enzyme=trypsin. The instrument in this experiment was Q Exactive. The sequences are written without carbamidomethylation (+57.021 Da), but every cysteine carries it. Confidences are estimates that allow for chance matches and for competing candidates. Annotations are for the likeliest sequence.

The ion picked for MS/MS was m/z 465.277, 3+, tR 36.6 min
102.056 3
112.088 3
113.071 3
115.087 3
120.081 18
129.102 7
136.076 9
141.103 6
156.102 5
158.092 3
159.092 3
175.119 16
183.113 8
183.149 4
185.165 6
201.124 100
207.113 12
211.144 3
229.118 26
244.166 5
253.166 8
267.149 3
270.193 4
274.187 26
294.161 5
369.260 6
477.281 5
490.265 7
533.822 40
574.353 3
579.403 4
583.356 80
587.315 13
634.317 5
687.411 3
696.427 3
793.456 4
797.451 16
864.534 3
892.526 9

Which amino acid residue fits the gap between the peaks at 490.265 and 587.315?
Observed 97.050, residue mass 97.053, matched to proline (P).

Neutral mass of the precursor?
A neutral mass of 1392.809 Da follows from (m/z − 1.00728) × 3.

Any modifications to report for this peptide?
No modification to report.

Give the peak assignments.
175.119 (y1), 274.187 (y2), 490.265 (y4), 587.315 (y5), 294.161 (y5²⁺), 797.451 (y7), 477.281 (y8²⁺), 533.822 (y9²⁺), 583.356 (y10²⁺), 229.118 (b2), 158.092 (y1-NH3), 574.353 (y10-H2O²⁺), 201.124 (a2), 183.149 (internal PL-CO), 211.144 (internal PL), 270.193 (internal IR), 369.260 (internal VIR), 102.056 (imm(E)), 112.088 (imm(R-NH3))

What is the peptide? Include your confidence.
DLVIRPLPSEVR
Posterior probability: 0.99

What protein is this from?
histidine kinase (MXAN_6029, Q1CZK9), residues 540 to 551.

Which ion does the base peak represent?
The annotation at m/z 201.124 is a2, which stands for the first 2 residues (DL), charge 1+, minus CO.

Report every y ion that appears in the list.
y1, y2, y4, y5, y7, y8, y9 and y10.

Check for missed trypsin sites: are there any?
Zero.